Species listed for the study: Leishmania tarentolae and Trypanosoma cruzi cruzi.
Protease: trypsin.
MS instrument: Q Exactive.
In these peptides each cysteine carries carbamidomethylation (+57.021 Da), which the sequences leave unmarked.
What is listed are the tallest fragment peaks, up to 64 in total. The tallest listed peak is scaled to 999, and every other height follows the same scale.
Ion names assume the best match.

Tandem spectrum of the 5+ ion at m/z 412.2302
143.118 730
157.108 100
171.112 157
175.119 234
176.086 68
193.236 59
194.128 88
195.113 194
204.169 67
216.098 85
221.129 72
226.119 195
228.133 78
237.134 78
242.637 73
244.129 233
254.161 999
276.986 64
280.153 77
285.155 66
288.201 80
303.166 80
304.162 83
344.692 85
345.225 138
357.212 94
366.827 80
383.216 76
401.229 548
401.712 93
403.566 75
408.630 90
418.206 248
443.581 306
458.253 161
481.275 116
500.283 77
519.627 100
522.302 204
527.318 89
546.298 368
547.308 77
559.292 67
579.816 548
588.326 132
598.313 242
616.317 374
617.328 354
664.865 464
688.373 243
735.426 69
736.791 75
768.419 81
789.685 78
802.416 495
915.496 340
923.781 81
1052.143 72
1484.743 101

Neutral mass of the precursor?
Applying (m/z − 1.00728) × 5 yields 2056.115 Da.

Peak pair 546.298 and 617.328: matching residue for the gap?
Here the gap is 71.030, a match for alanine (A) with its residue mass of 71.037.

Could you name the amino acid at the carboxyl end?
Arginine, written R.

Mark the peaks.
int GL-CO (143.118) | y1-H2O (157.108) | int GL (171.112) | y1 (175.119) | int TGG (216.098) | int IN (228.133) | b2-NH3 (237.134) | b4-H2O^2 (242.637) | int DK (244.129) | b2 (254.161) | b5^2 (280.153) | int GGLG (285.155) | y2 (304.162) | y6^2 (344.692) | int LDK (357.212) | b3-H2O (383.216) | b3 (401.229) | y7^2 (401.712) | precursor-H2O^5 (408.630) | y3 (418.206) | y12^3 (443.581) | y8^2 (458.253) | y13^3 (481.275) | y14^3 (500.283) | y9^2 (522.302) | y4 (546.298) | b16^3 (547.308) | b5 (559.292) | y10^2 (579.816) | a6 (588.326) | b6-H2O (598.313) | b6 (616.317) | y5 (617.328) | y12^2 (664.865) | y6 (688.373) | b8-H2O (768.419) | y7 (802.416) | y8 (915.496)

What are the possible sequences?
{"RPFTGGLGLDKINAAKNER": "99%"}